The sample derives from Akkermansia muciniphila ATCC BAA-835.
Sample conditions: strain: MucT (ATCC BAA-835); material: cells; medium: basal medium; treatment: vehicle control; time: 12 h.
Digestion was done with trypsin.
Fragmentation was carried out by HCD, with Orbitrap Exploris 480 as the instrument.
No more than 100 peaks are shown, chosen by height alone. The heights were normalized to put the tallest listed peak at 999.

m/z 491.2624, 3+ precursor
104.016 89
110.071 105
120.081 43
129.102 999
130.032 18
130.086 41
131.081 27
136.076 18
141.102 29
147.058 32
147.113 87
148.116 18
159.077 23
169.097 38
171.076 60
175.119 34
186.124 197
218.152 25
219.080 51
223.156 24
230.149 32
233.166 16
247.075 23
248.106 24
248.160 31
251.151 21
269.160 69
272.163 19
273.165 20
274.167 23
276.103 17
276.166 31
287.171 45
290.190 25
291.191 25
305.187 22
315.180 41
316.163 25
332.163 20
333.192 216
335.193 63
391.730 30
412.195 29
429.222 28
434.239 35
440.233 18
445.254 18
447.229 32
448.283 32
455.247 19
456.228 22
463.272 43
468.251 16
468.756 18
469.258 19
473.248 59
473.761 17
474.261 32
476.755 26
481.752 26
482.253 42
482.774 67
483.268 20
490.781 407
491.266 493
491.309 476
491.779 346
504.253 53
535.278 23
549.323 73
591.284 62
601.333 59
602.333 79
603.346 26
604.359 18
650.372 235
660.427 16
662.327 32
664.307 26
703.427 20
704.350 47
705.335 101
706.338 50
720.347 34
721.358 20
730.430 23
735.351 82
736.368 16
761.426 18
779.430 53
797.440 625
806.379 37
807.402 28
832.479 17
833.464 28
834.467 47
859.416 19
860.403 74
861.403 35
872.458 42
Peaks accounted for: 175.119 (y1 +R), 333.192 (y3 +TG), 447.229 (y5 +GG), 504.253 (y6 +G), 591.284 (y7 +S), 662.327 (y8 +A), 186.124 (b2 +GK), 315.180 (y3-H2O), 316.163 (y3-NH3), 429.222 (y5-H2O), 169.097 (b2-NH3), 120.081 (imm. F), 136.076 (imm. Y)
Peptide: GKKYFSVASGGGTGR
Probability: 0.99
PTMs: none
Formula: C64H102N20O20
Precursor error: +5.1 ppm
Share of listed intensity explained: 11%
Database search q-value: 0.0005
From protein: GGGtGRT protein (Amuc_1903, B2UNK1)
Location: 250-264
Observed mass: 1470.765 Da
Order not fixed by the main ion series: G1-K2, K3-V7, T13-G14
Likely co-fragmented peptide: GKFTTLSTK [z=2] - 147.113 (y1), 248.160 (y2), 335.193 (y3), 434.239 (b4), 549.323 (y5), 650.372 (y6), 797.440 (y7)